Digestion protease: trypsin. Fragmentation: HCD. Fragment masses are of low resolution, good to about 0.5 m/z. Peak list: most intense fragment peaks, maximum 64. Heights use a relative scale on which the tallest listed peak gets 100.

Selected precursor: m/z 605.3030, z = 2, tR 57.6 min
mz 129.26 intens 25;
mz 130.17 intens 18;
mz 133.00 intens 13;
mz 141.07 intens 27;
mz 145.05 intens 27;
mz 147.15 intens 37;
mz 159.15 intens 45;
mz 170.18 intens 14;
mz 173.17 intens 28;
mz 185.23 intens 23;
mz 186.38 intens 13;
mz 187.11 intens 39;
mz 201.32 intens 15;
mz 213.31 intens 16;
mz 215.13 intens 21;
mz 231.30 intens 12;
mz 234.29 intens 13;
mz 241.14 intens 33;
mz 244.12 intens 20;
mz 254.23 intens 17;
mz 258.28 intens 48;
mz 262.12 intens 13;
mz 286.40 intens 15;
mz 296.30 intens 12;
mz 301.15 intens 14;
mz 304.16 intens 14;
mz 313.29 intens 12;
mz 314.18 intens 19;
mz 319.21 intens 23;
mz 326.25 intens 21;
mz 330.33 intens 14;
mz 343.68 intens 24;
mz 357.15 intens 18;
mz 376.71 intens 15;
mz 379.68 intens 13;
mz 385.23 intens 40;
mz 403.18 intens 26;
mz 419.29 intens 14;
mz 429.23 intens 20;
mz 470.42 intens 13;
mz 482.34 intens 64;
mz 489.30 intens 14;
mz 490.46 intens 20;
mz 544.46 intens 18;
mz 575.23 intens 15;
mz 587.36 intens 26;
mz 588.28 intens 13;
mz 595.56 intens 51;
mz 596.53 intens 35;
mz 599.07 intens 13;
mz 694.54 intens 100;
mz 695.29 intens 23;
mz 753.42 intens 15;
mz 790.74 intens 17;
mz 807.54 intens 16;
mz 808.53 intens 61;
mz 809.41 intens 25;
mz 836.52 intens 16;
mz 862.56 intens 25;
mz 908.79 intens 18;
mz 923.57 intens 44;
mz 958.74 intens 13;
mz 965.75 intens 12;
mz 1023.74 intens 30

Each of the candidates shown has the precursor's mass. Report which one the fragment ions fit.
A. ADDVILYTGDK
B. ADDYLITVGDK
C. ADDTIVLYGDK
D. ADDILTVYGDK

C
Matches (b and y ions) = 8 for A, 6 for B, 11 for C and 7 for D.

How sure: 99%
Peak labels: 694.54 y6, 482.34 y4, 595.56 y5, 159.15 a2, 385.23 b4-H2O, 187.11 b2, 147.15 y1, 1023.74 y9, 403.18 b4, 587.36 a6, 129.26 y1-H2O, 319.21 y3, 807.54 y7, 262.12 y2